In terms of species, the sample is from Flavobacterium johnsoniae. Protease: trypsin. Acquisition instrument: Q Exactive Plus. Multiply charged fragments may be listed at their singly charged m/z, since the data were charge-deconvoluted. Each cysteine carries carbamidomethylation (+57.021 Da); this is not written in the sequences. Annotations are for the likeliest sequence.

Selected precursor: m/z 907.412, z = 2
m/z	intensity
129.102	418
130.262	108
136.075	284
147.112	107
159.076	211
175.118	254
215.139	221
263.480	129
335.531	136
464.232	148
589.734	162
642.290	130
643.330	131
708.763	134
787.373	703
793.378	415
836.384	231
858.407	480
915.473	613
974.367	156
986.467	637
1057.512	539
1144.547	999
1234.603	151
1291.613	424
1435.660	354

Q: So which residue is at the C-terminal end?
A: It is arginine (R).

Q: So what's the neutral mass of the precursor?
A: M = (m/z − 1.00728) × 2 = 1812.809 Da.

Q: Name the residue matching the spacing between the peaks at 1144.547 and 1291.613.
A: Here the gap is 147.066, a match for phenylalanine (F) with its residue mass of 147.068.

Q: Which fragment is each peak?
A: y1 +R (175.118), y5 (643.330), y7 +GS (787.373), y8 +A (858.407), y9 +Q (986.467), y10 +A (1057.512), y11 +S (1144.547), y12 +F (1291.613), y14 +GS (1435.660), internal SA (159.076), Y immonium (136.075)

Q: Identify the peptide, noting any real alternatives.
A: SGFSGSFSAQAGSFGTYR
How sure: secure
Lower-ranked matches: none close

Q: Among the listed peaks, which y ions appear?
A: y1, y5, y7, y8, y9, y10, y11, y12 and y14.

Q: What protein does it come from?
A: TonB-dependent receptor, plug (Fjoh_3179, A5FF33), residues 236 to 253.